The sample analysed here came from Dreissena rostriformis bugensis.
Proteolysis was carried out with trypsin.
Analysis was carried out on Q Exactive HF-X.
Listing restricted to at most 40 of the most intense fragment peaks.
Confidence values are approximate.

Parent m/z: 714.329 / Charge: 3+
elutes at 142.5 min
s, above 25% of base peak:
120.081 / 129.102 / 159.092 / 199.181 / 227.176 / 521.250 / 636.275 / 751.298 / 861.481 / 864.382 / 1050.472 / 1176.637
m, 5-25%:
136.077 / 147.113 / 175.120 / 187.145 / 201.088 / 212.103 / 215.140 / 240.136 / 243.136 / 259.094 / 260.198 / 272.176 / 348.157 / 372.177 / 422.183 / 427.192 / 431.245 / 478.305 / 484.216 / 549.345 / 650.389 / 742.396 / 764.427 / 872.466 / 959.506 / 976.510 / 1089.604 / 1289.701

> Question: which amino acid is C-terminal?
Arginine [R].

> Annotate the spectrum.
immonium F: 120.081
immonium W: 159.092
y(1): 175.120
b(2): 201.088
internal GPG: 212.103
b(3): 348.157
y(3): 422.183
internal PGSGQ: 427.192
y(4): 521.250
y(5): 636.275
y(6): 751.298
y(7): 864.382
y(8): 1050.472

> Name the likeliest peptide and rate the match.
EAFFGPGSGQIWLDDVSC(cam)R, 99%

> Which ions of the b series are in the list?
b2 and b3.

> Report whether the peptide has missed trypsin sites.
No site was missed.